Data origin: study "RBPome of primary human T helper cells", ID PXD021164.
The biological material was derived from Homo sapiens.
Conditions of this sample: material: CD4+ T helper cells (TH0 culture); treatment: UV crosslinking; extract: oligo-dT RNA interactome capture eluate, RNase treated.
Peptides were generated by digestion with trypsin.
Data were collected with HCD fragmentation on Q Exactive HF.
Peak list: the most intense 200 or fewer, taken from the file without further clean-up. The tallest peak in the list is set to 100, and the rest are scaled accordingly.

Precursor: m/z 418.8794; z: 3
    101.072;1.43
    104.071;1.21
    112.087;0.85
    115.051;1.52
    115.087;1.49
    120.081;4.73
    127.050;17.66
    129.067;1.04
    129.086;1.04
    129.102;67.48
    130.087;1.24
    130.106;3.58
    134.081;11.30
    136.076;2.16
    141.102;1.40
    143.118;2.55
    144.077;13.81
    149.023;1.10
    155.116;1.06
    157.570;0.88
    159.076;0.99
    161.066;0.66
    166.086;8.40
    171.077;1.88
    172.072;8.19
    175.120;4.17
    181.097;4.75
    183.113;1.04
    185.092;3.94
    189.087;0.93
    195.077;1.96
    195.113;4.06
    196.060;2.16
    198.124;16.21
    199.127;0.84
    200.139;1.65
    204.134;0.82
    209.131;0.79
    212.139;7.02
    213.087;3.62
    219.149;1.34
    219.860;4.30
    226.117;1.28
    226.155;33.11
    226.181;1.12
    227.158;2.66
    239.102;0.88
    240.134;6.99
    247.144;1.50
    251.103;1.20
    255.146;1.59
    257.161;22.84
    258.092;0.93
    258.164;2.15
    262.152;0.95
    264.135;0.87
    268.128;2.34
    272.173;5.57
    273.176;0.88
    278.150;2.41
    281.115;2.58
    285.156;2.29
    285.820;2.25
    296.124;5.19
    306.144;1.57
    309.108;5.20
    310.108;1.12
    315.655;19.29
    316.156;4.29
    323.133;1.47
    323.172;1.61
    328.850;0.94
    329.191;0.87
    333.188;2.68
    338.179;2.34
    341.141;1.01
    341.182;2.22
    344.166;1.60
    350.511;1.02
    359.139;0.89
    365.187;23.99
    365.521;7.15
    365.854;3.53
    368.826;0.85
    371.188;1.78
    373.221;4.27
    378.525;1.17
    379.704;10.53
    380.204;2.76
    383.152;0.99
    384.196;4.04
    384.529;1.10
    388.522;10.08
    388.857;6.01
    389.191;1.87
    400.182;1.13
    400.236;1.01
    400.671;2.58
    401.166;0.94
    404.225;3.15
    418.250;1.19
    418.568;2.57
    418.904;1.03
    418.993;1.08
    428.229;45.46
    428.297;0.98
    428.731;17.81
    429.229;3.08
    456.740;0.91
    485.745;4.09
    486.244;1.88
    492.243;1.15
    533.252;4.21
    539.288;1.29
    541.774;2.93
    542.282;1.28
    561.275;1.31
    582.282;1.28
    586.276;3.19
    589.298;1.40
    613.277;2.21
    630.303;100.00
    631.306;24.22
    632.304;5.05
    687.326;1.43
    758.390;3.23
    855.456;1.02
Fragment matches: 112.087 R-NH3 immonium, 144.077 a1, 172.072 b1, 175.120 y1, 185.092 internal DP-CO, 213.087 internal DP, 226.155 internal PK, 227.158 internal PK isotope, 255.146 y2-NH3, 257.161 a2, 258.092 internal PC(cam), 258.164 a2 isotope, 268.128 b2-NH3, 272.173 y2, 273.176 y2 isotope, 285.156 b2, 285.820 y7^3+, 315.655 y5^2+, 316.156 y5^2+ isotope, 341.182 internal DPK, 359.139 internal PC(cam)T, 371.188 y6-NH3^2+, 373.221 y3, 379.704 y6^2+, 380.204 y6^2+ isotope, 383.152 b3-NH3, 400.182 b3, 428.229 y7^2+, 428.731 y7^2+ isotope, 429.229 y7^2+ 2nd isotope, 485.745 y8^2+, 486.244 y8^2+ isotope, 492.243 b8^2+, 533.252 y4, 613.277 y5-NH3, 630.303 y5, 631.306 y5 isotope, 632.304 y5 2nd isotope, 758.390 y6, 855.456 y7
Proposed peptide: (cam)-NIDPKPC(cam)TPR
ID confidence: highly likely, 85%
Not ruled out: -
Theoretical neutral mass: 1253.6187 Da
Precursor error: -1.8 ppm
Explained intensity: 54%
Cleavages seen: 9 of 9
From protein: DAZ-associated protein 1 (DAZAP1, Q96EP5)
Taxon: Homo sapiens
Neutral mass: 1253.616 Da
Order taken from the database: none